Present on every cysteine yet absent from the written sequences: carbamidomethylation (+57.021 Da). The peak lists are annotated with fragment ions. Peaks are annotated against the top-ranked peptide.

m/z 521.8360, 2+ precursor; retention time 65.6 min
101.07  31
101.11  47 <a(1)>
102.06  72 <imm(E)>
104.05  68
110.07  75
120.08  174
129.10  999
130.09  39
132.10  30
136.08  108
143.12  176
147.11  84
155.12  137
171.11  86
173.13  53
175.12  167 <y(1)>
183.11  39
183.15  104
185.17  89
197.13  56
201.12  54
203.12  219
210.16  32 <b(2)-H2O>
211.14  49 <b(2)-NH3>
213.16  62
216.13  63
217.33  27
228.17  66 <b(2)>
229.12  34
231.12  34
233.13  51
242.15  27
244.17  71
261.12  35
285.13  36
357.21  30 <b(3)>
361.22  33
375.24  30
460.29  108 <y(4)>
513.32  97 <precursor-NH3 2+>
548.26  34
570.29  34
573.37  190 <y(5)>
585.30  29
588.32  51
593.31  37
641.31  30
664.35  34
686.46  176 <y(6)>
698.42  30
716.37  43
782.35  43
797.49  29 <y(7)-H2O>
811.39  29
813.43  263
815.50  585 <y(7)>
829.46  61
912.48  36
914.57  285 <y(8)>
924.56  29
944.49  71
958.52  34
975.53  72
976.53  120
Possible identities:
1. KVEILTALR (confident)
Mods: none; Formula: C47H87N13O13; Monoisotopic mass: 1041.6546 Da; Precursor mass error: +2.7 ppm; Cleavages seen: 6 of 8; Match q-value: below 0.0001; From protein: Protein LZIC (Lzic, Q8K3C3); Residues: 131-139; Organism: Mus musculus; Neutral mass: 1041.657 Da

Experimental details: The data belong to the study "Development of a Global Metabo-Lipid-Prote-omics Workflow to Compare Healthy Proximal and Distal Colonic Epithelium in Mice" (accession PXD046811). Sample: Mus musculus. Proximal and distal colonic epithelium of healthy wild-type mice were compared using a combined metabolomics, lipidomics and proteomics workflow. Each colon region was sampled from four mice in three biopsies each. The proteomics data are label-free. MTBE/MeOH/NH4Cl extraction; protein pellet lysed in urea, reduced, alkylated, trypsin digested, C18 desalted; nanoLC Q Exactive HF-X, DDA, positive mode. Conditions of this sample: genotype: wild type; health: healthy. Cleaved with trypsin. Peptides were fragmented with HCD and the spectra were recorded on Q Exactive HF-X.